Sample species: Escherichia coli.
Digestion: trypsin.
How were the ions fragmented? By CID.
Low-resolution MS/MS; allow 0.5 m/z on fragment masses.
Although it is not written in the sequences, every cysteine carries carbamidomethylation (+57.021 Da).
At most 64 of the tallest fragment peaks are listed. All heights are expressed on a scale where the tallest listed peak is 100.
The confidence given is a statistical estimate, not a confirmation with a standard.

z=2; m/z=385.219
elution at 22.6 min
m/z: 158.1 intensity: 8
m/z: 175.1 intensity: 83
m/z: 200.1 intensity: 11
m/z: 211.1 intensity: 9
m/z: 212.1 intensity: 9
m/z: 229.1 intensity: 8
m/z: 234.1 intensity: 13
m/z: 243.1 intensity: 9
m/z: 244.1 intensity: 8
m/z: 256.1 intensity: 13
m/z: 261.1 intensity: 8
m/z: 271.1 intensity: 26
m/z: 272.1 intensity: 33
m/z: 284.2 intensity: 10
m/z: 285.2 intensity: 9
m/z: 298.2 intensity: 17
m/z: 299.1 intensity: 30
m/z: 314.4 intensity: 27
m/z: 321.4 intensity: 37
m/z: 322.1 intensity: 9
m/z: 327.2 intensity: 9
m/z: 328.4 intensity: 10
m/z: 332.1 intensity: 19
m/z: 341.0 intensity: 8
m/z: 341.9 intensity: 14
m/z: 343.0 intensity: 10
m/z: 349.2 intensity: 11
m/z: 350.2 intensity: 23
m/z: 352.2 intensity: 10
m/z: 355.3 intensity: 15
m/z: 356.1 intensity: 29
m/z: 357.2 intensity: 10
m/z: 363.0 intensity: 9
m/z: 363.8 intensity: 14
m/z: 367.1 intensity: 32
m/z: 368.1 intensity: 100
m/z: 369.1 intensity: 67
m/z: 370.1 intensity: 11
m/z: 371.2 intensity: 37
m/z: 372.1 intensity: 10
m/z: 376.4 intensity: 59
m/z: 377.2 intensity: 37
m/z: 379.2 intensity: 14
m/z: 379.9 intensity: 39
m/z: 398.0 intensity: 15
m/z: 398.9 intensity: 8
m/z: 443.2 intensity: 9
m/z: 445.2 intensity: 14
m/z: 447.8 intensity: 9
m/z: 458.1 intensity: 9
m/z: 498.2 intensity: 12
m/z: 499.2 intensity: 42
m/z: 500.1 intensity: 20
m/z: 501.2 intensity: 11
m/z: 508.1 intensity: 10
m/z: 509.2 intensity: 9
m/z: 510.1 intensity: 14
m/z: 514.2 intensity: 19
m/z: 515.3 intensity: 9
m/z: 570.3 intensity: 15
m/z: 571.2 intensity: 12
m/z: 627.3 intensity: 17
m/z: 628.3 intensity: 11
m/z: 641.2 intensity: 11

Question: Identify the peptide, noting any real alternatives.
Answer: GAAALNPR - very strong

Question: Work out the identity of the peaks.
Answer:
m/z 158.1: y1-NH3+
m/z 175.1: y1+
m/z 200.1: b3+
m/z 271.1: b4+
m/z 272.1: y2+
m/z 321.4: y6++
m/z 368.1: y3-H2O+
m/z 376.4: parent-H2O++
m/z 498.2: b6+
m/z 499.2: y4+
m/z 570.3: y5+
m/z 641.2: y6+

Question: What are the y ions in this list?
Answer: y1, y2, y4, y5 and y6.

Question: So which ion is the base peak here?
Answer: The ion at m/z 368.1 is y3-H2O+, corresponding to the last 3 residues (NPR), charge 1+ after loss of water.

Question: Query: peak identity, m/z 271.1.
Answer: m/z 271.1: b4+, the first 4 residues (GAAA), charge 1+.

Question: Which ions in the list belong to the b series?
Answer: b3, b4 and b6.